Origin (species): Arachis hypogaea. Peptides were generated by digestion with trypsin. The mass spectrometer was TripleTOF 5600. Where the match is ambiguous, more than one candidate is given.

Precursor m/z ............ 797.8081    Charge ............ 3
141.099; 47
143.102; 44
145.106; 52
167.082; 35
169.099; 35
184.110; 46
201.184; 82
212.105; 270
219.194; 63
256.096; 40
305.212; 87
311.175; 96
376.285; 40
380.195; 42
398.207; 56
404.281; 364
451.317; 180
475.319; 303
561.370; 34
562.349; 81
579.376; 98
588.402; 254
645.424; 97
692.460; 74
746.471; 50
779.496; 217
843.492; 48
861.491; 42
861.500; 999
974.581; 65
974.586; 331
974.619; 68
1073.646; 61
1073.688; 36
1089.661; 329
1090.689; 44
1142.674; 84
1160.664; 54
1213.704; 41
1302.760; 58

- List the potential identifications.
  [iTRAQ8plex]-VALGTDIVSAAPNVSLQK[iTRAQ8plex] [99%]

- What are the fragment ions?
  451.317 [y(1)]; 579.376 [y(2)]; 692.460 [y(3)]; 779.496 [y(4)]; 1089.661 [y(7)]; 404.281 [b(1)]; 475.319 [b(2)]; 588.402 [b(3)]; 645.424 [b(4)]; 746.471 [b(5)]; 861.500 [b(6)]; 974.581 [b(7)]; 1073.646 [b(8)]; 1302.760 [b(11)]; 561.370 [y(2)-H2O]; 562.349 [y(2)-NH3]; 974.586 [y(6)-H2O]; 843.492 [b(6)-H2O]; 1142.674 [b(9)-H2O]; 1213.704 [b(10)-H2O]; 376.285 [a(1)]; 169.099 [internal-AP]; 184.110 [internal-PN-CO]; 212.105 [internal-PN]; 305.212 [tag ion]

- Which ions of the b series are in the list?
  b1, b2, b3, b4, b5, b6, b7, b8 and b11.

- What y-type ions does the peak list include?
  y1, y2, y3, y4 and y7.

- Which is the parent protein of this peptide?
  Glutaredoxin-dependent peroxiredoxin (Ahy_B04g069410, A0A444ZCL3), residues 35 to 52; number of other genes with the same peptide: 1.